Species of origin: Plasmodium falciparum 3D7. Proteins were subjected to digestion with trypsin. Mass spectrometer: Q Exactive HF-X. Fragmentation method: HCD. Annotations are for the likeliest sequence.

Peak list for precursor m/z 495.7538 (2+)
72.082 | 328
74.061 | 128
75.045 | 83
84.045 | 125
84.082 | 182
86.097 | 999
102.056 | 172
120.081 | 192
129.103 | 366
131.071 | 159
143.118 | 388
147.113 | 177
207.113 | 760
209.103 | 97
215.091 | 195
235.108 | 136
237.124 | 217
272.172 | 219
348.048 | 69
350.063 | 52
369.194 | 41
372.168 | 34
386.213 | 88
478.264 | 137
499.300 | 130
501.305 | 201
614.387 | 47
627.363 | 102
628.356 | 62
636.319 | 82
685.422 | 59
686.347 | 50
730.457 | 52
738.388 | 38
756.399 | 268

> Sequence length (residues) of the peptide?
Peptide length = 8 residues.

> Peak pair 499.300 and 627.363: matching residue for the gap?
The observed gap, 128.063, agrees with the residue mass of glutamine (Q), 128.059.

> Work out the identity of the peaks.
mz,ion
272.172,y_2
386.213,y_3
499.300,y_4
627.363,y_5
756.399,y_6
235.108,b_2
369.194,y_3-17
738.388,y_6-18
207.113,a_2
84.045,immonium E-18
86.097,immonium L/I
102.056,immonium E
120.081,immonium F

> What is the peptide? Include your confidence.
{"SFEQLNPR": "99%"}

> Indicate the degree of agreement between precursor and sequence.
The calculated m/z equals 495.7538; accordingly, the error equals 0.0 ppm.